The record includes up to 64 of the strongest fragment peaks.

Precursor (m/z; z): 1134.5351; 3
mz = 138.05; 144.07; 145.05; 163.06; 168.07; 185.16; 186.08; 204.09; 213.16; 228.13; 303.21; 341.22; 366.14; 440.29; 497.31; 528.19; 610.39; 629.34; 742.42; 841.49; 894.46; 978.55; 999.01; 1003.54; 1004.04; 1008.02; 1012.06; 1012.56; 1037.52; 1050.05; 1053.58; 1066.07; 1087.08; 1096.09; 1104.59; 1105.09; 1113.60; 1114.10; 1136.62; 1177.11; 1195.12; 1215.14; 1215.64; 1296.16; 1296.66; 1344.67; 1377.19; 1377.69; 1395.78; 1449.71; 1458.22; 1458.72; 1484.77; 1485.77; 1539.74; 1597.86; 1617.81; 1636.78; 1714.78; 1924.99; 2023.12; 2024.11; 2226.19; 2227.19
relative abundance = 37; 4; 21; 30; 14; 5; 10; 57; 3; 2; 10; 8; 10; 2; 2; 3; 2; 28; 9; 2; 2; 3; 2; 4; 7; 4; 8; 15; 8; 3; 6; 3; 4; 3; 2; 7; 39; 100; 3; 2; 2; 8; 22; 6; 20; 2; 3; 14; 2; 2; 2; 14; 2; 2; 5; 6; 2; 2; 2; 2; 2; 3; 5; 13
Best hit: LVQVGIYN(HexNAc2Hex6)GTHVIPNDRK
Confidence in the match: 0.90
Chemical formula: C142H233N29O66; Share of listed intensity explained: 70%; Backbone bonds with an ion: 11 of 17; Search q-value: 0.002; From protein: Glutamate receptor ionotropic, NMDA 1 (Grin1, P35438); Location: 361-378; Stretches of unproven order: L1-V2, Y7-N8, G9-T10, P14-D16, R17-K18
Fragment annotation: {"138.05": "HexNAc fragment", "144.07": "HexNAc fragment", "168.07": "HexNAc-2H2O", "185.16": "a(2)", "186.08": "HexNAc-H2O", "204.09": "HexNAc", "213.16": "b(2)", "228.13": "int VQ", "303.21": "y(2)", "341.22": "b(3)", "366.14": "HexHexNAc", "440.29": "b(4)", "497.31": "b(5)", "528.19": "Hex2HexNAc", "610.39": "b(6)", "629.34": "y(5)", "742.42": "y(6)", "841.49": "y(7)", "978.55": "y(8)", "1012.06": "Y0^2", "1012.56": "Y0^2+i", "1113.60": "Y1^2", "1114.10": "Y1^2+i", "1136.62": "y(10)", "1215.14": "Y2^2", "1215.64": "Y2^2+i", "1296.16": "Y3^2", "1377.19": "Y4^2", "1458.22": "Y5^2", "2023.12": "Y0", "2024.11": "Y0+i", "2226.19": "Y1", "2227.19": "Y1+i"}

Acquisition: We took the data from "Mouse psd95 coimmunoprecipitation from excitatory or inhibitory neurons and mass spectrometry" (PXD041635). Origin (species): Mus musculus. The study identifies PSD95-associated proteins in excitatory versus inhibitory neurons of mouse brain. A Cre-dependent PSD95-GFP knock-in was expressed in CaMKII-positive excitatory or vGAT-positive inhibitory neurons, and PSD95 complexes were pulled down with a GFP nanobody for proteomic analysis. Recorded for this sample: genotype: PSD95-GFP knock-in, Cre in vGAT inhibitory neurons; neuron type: inhibitory; extract: GFP nanobody pull-down of PSD95 complexes. Proteins were subjected to digestion with trypsin. MS2 spectra: HCD, acquired on LTQ.